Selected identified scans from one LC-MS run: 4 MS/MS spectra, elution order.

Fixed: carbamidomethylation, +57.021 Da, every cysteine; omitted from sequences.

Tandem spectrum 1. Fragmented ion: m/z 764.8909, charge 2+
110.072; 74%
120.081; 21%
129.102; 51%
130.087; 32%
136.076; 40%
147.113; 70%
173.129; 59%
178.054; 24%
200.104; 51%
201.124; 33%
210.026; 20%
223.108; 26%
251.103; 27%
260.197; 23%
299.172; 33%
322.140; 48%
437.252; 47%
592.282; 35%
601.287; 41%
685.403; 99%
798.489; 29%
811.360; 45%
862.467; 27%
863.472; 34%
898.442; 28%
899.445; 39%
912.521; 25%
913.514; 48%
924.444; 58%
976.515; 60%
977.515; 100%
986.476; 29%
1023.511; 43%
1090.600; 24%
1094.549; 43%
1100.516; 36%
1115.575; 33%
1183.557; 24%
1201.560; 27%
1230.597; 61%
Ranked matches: {"SYALAVLSNYDANK": "99%"}
Mods: none
Elemental formula: C68H105N17O23
Explained intensity: 29%
Protein match: Epidermal growth factor receptor (EGFR, P00533)
Neutral mass: 1527.767 Da
Peptide ends: one end was not made by the enzyme
Peak annotations: {"y1-H2O": 129.10, "y1-NH3": 130.09, "Y immonium": 136.08, "y1": 147.11, "a2": 223.11, "b2": 251.10, "b3": 322.14, "y7": 811.36, "y8": 924.44, "y9": 1023.51, "y10": 1094.55}

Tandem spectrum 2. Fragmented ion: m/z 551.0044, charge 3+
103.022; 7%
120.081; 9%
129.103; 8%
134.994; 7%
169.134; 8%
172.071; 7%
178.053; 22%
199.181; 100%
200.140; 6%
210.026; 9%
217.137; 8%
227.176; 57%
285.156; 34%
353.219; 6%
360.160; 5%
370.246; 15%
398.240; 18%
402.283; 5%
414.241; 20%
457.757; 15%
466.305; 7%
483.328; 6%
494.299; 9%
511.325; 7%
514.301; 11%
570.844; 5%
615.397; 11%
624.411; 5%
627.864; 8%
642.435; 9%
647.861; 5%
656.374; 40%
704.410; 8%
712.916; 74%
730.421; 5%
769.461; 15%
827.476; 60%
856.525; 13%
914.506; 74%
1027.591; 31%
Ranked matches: {"LLLGNLLSPDNVVRK": "99%"}
Mods: none
Elemental formula: C74H131N21O21
Explained intensity: 83%
Protein match: Importin-5 (IPO5, O00410)
Neutral mass: 1649.991 Da
Peptide ends: one end was not made by the enzyme
Peak annotations: {"y1-H2O": 129.10, "int GN": 172.07, "a2": 199.18, "b2": 227.18, "int LGN": 285.16, "int LLGN": 398.24, "y3": 402.28, "y7++": 414.24, "y8++": 457.76, "a5": 483.33, "b5-NH3": 494.30, "b5": 511.33, "y9++": 514.30, "y10++": 570.84, "y5": 615.40, "b6": 624.41, "y11++": 627.86, "y12-NH3++": 647.86, "y12++": 656.37, "y13-NH3++": 704.41, "y13++": 712.92, "y6": 730.42, "y14++": 769.46, "y7": 827.48, "y8": 914.51, "y9": 1027.59}

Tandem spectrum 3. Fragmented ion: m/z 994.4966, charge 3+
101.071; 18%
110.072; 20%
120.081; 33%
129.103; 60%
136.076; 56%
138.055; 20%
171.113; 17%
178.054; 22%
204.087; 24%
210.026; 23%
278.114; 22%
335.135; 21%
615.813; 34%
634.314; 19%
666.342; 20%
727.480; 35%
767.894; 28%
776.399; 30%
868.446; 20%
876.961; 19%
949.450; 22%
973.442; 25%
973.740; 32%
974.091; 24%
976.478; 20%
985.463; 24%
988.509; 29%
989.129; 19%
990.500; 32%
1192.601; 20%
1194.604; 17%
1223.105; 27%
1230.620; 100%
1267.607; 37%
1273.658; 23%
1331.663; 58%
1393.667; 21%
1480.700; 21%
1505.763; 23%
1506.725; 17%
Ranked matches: {"IGTYTGPLQHGIVYSGGSSDTICDLLGAK selected as M+1": "85%", "other": "15%"}
Mods: only the fixed ones
Elemental formula: C130H206N34O44S
Explained intensity: 27%
Protein match: Cytosolic purine 5'-nucleotidase (NT5C2, P49902)
Neutral mass: 2980.468 Da (M+1 peak)
Peak annotations: {"Q immonium": 101.07, "H immonium": 110.07, "y1-H2O": 129.10, "Y immonium": 136.08, "b2": 171.11, "y7": 776.40, "y11": 1192.60, "y23++": 1194.60, "y24++": 1223.11, "y14": 1393.67, "y15": 1480.70}

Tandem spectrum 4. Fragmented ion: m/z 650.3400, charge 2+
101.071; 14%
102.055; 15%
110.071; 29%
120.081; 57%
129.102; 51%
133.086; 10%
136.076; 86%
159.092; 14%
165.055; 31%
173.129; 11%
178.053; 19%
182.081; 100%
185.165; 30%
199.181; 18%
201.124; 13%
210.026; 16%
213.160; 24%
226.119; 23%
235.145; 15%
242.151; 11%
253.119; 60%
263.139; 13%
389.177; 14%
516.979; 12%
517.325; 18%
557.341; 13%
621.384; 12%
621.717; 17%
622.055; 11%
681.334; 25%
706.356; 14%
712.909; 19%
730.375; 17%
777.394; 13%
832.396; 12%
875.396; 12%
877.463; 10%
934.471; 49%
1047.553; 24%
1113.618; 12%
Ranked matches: {"VIEPQYFGLAY": "99%"}
Mods: none
Elemental formula: C64H90N12O17
Explained intensity: 54%
Protein match: Leucine-rich PPR motif-containing protein, mitochondrial (LRPPRC, P42704)
Neutral mass: 1298.665 Da
Peptide ends: one end was not made by the enzyme
Peak annotations: {"Q immonium": 101.07, "E immonium": 102.06, "F immonium": 120.08, "Y immonium": 136.08, "y1": 182.08, "a2": 185.17, "b2": 213.16, "int PQ": 226.12, "int GLA": 242.15, "y2": 253.12, "int PQYFGL": 706.36, "b6": 730.38, "b8": 934.47, "b9": 1047.55}

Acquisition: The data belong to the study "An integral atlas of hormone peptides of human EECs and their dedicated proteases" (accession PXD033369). Species of origin: Homo sapiens. Experimental condition: genotype: wild type. Cleaved with trypsin. Mass spectrometer: Orbitrap Exploris 480.